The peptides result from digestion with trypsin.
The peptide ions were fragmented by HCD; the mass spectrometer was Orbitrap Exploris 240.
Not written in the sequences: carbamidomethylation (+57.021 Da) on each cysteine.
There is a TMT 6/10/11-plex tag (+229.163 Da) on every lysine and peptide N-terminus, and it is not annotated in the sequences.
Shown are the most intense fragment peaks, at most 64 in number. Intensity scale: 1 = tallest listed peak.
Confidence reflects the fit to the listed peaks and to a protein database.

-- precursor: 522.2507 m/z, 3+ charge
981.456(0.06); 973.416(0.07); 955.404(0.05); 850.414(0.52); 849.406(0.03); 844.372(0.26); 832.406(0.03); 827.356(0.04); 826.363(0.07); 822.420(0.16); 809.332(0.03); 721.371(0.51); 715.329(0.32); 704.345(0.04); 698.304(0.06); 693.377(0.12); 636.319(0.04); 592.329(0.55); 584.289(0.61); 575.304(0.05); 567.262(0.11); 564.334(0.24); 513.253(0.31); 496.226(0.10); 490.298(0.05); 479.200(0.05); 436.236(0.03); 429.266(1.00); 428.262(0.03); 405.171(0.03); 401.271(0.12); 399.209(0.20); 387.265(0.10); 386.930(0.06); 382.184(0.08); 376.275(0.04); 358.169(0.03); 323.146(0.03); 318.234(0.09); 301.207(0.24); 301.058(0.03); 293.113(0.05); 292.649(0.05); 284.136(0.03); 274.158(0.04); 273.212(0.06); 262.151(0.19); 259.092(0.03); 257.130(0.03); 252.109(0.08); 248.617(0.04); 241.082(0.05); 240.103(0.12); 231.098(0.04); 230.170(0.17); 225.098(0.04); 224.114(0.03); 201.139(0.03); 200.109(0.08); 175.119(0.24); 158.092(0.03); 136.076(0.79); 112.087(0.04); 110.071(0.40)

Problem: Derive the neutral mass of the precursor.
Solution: 1563.730 Da, i.e. (m/z − 1.00728) × 3.

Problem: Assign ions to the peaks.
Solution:
* 175.12 = y1 +R
* 262.15 = y2 +S
* 399.21 = y3 +H
* 200.11 = y3²⁺
* 513.25 = y4 +N
* 257.13 = y4²⁺
* 584.29 = y5 +A
* 292.65 = y5²⁺
* 715.33 = y6 +M
* 358.17 = y6²⁺
* 844.37 = y7 +E
* 973.42 = y8 +E
* 301.21 = b1 +A
* 429.27 = b2 +Q
* 592.33 = b3 +Y
* 721.37 = b4 +E
* 850.41 = b5 +E
* 981.46 = b6 +M
* 158.09 = y1-NH3
* 382.18 = y3-NH3
* 496.23 = y4-NH3
* 248.62 = y4-NH3²⁺
* 567.26 = y5-NH3
* 284.14 = y5-NH3²⁺
* 698.30 = y6-NH3
* 826.36 = y7-H2O
* 955.40 = y8-H2O
* 575.30 = b3-NH3
* 704.35 = b4-NH3
* 832.41 = b5-H2O
* 273.21 = a1
* 401.27 = a2
* 564.33 = a3
* 693.38 = a4
* 822.42 = a5
* 224.11 = internal NH-CO
* 225.10 = internal HS
* 231.10 = internal EE-CO
* 241.08 = internal EE-H2O
* 252.11 = internal NH
* 259.09 = internal EE
* 293.11 = internal YE
* 323.15 = internal ANH
* 110.07 = imm H
* 112.09 = imm R-NH3
* 136.08 = imm Y
* 230.17 = intact tag

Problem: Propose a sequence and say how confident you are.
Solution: AQYEEMANHSR - secure, 99%

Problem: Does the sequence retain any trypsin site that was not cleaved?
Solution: It has none.

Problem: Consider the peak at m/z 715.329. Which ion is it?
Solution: It is y6 at m/z 715.329: the last 6 residues (MANHSR), charge 1+.

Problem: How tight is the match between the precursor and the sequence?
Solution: The expected m/z is 522.2507, making the error 0.0 ppm.

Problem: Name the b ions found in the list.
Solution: b1, b2, b3, b4, b5 and b6.